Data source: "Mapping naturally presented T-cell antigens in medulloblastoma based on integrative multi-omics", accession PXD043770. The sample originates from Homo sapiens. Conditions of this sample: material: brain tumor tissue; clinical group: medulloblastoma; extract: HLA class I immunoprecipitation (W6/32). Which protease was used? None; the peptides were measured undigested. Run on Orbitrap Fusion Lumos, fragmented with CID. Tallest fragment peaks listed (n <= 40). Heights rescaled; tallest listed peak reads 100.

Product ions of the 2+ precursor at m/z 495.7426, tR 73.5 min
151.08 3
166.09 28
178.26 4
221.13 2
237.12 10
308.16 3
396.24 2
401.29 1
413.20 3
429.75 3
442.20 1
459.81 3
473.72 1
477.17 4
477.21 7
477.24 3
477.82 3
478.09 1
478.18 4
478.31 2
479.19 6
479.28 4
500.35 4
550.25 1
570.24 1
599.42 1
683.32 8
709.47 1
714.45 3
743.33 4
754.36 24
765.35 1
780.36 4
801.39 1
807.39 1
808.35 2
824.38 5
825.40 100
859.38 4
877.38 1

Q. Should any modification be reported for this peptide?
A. Nope.

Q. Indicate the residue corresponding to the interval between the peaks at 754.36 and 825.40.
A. The spacing comes out at 71.04. That corresponds to alanine (A), residue mass 71.04.

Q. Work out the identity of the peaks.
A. 166.09 = y1+, 237.12 = y2+, 308.16 = y3+, 570.24 = b5+, 683.32 = b6+, 754.36 = b7+, 807.39 = b8-H2O+, 825.40 = b8+, 859.38 = y8-H2O+

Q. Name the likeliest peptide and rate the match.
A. LPDEDLAAF - highly likely; or LEDDPLAAF - less likely